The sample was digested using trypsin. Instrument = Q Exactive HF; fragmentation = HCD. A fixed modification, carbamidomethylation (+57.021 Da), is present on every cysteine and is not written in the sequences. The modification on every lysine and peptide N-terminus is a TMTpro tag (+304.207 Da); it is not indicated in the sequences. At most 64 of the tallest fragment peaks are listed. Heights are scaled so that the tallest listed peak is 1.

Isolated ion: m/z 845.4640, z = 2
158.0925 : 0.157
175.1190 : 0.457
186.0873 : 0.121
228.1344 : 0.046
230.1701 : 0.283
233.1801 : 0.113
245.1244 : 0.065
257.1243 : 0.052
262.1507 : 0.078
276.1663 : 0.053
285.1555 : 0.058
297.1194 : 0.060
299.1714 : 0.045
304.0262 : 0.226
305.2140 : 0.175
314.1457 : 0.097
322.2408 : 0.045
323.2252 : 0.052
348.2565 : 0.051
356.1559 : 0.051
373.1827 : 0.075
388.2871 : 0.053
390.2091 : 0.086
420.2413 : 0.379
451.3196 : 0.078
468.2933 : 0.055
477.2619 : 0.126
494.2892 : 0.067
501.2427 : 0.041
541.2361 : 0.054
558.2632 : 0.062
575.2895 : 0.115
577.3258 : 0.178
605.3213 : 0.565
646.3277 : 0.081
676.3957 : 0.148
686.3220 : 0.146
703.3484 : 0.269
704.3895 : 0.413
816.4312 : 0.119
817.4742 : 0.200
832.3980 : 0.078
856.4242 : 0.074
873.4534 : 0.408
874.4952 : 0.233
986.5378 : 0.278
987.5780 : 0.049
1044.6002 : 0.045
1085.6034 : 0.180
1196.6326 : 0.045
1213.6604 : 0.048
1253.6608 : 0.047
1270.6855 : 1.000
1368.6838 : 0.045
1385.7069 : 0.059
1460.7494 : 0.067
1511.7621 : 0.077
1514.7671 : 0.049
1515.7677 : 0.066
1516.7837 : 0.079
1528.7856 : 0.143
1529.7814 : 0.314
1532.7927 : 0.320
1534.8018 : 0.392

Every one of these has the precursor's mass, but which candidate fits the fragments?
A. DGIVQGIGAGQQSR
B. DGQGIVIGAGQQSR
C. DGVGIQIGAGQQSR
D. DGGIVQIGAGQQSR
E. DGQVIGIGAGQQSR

Option E: DGQVIGIGAGQQSR.

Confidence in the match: 99%
Explained peaks:
175.1190: y1
262.1507: y2
390.2091: y3
575.2895: y5
646.3277: y6
703.3484: y7
816.4312: y8
873.4534: y9
986.5378: y10
1085.6034: y11
1213.6604: y12
1270.6855: y13
420.2413: b1
477.2619: b2
605.3213: b3
704.3895: b4
817.4742: b5
874.4952: b6
987.5780: b7
1044.6002: b8
158.0925: y1-NH3
245.1244: y2-NH3
373.1827: y3-NH3
501.2427: y4-NH3
558.2632: y5-NH3
686.3220: y7-NH3
856.4242: y9-NH3
1196.6326: y12-NH3
1253.6608: y13-NH3
577.3258: a3
676.3957: a4
186.0873: int. GQ
228.1344: int. QV
257.1243: int. QQ
285.1555: int. GQV
299.1714: int. GIGA
314.1457: int. GQQ
305.2140: whole tag